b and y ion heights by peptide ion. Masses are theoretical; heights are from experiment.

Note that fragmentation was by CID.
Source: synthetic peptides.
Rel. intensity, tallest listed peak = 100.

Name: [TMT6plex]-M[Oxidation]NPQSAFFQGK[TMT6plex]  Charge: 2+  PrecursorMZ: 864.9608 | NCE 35
376.276 14 y1
377.206 18 b1
428.250 6 y5++
433.297 38 y2
463.768 5 y6++
491.249 29 b2
561.356 28 y3
571.314 6 y8++
588.301 3 b3
676.862 5 y10++
708.424 46 y4
716.360 11 b4
803.392 14 b5
855.493 70 y5
874.429 9 b6
926.530 25 y6
1013.562 35 y7
1021.497 25 b7
1141.620 5 y8
1168.566 15 b8
1238.673 100 y9
1296.624 14 b9
1352.716 43 y10
1353.646 24 b10

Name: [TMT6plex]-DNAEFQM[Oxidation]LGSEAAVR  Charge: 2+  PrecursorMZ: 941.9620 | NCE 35
274.187 2 y2
345.197 63 b1
416.262 58 y4
459.240 33 b2
530.277 32 b3
539.271 2 y10++
545.304 9 y5
632.336 18 y6
659.320 100 b4
689.358 60 y7
712.846 2 y13++
769.867 10 y14++
802.442 33 y8
806.388 53 b5
934.447 54 b6
949.477 4 y9
1077.536 16 y10
1081.482 22 b7
1194.566 26 b8
1224.604 46 y11
1251.588 9 b9
1338.620 6 b10
1353.647 13 y12
1424.684 11 y13
1467.662 21 b11
1538.699 26 b12
1609.737 8 b13
1708.805 20 b14

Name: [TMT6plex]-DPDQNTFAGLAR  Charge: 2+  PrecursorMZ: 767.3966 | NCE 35
345.197 58 b1
416.262 3 y4
442.250 3 b2
487.299 4 y5
557.277 70 b3
595.302 2 y11++
634.367 6 y6
685.335 7 b4
735.415 9 y7
799.378 6 b5
849.458 7 y8
900.426 6 b6
977.516 74 y9
1047.495 5 b7
1092.543 2 y10
1118.532 7 b8
1175.553 8 b9
1189.596 100 y11
1288.637 5 b10
1359.674 8 b11

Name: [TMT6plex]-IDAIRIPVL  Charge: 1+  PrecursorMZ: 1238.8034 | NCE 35
458.281 8 b2
529.318 7 b3
597.408 4 y5
642.402 5 b4
710.492 3 y6
781.529 100 y7
798.503 28 b5
896.556 4 y8
911.588 12 b6
1107.709 33 b8

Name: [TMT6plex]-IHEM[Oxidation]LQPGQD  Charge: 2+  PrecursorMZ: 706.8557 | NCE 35
262.103 2 y2
319.125 2 y3
416.178 60 y4
480.313 1 b2
499.271 9 b6++
544.236 3 y5
547.797 2 b7++
576.308 5 b8++
609.356 2 b3
640.337 27 b9++
657.320 1 y6
756.391 2 b4
869.475 9 b5
933.398 7 y8
997.534 100 b6
1151.608 1 b8

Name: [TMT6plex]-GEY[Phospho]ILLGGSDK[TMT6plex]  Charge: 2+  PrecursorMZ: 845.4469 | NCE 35
287.192 1 b1
376.276 26 y1
416.234 5 b2
491.303 3 y2
578.335 3 y3
635.356 7 y4
659.264 6 b3
692.378 32 y5
772.348 10 b4
805.462 100 y6
885.432 16 b5
918.546 13 y7
998.516 26 b6
1031.630 4 y8
1055.538 7 b7
1112.559 2 b8
1199.591 1 b9
1274.660 3 y9
1314.618 23 b10

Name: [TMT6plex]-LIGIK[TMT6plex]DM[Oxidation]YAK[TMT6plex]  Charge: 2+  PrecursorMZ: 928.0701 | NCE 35
343.254 17 b1
376.276 19 y1
447.313 10 y2
456.338 20 b2
492.355 1 b5++
513.360 11 b3
549.868 16 b6++
610.376 8 y3
615.352 3 y6++
623.386 1 b7++
626.444 12 b4
671.894 2 y7++
700.405 9 y8++
704.917 2 b8++
740.436 9 b9++
757.412 58 y4
872.439 9 y5
983.702 16 b5
1098.729 100 b6
1229.696 9 y6
1245.764 3 b7
1342.781 2 y7
1399.802 15 y8
1408.827 3 b8
1479.865 6 b9
1512.886 6 y9